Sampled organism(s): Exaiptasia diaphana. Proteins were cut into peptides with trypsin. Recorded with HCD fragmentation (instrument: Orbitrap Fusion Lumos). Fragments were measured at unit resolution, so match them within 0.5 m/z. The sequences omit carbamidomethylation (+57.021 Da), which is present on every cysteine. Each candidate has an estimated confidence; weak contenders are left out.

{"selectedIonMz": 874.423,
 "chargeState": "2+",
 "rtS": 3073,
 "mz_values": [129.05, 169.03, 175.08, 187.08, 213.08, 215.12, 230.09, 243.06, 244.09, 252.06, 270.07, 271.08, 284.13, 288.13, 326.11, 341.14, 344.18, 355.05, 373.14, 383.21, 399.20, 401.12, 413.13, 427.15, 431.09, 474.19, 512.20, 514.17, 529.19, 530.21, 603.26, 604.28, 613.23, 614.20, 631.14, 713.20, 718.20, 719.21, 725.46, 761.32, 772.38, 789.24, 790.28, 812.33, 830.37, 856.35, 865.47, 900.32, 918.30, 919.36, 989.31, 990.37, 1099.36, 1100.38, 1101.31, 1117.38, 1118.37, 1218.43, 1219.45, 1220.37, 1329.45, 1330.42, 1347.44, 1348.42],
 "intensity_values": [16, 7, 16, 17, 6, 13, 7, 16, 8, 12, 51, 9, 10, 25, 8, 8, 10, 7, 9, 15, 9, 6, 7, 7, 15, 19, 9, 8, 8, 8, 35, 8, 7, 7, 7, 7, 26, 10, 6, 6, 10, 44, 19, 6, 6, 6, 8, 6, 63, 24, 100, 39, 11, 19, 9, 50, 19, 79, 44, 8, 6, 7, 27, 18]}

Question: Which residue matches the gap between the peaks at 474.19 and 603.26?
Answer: Peak-to-peak difference 129.07; matches glutamate (E), residue mass 129.04.

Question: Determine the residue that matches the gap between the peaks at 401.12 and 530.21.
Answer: The separation is 129.09, consistent with glutamate (E) at residue mass 129.04.

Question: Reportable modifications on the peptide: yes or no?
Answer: No, none.

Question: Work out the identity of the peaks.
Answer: 989.31 y(9) | 1218.43 y(11) | 918.30 y(8) | 270.07 b(3)-H2O or y(2)-H2O | 1117.38 y(10) | 789.24 y(7) | 1219.45 y(11) M+1 | 990.37 y(9) M+1 | 603.26 y(5) | 1347.44 y(12) | 718.20 y(6) | 288.13 y(2) or b(3) | 919.36 y(8) M+1 | 474.19 y(4) | 790.28 y(7) M+1 | 1118.37 y(10) M+1 | 1100.38 y(10)-NH3 | 1348.42 y(12) M+1 | 187.08 b(2) | 175.08 y(1) | 383.21 b(4)-H2O | 1099.36 y(10)-H2O | 772.38 y(14)-H2O 2+ or y(7)-NH3 | 719.21 y(6) M+1 | 1101.31 y(10)-NH3 M+1 | 399.20 y(3)-H2O | 512.20 b(5)-H2O | 373.14 a(4) | 604.28 y(5) M+1 | 865.47 precursor-H2O 2+ | 530.21 b(5) | 613.23 b(6)-H2O | 169.03 b(2)-H2O | 1330.42 y(12)-NH3 | 631.14 b(6) | 1329.45 y(12)-H2O | 830.37 b(8) | 900.32 y(8)-H2O | 812.33 b(8)-H2O | 401.12 b(4)

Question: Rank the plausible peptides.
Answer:
- VSTLETQAEADEGEIR 0.98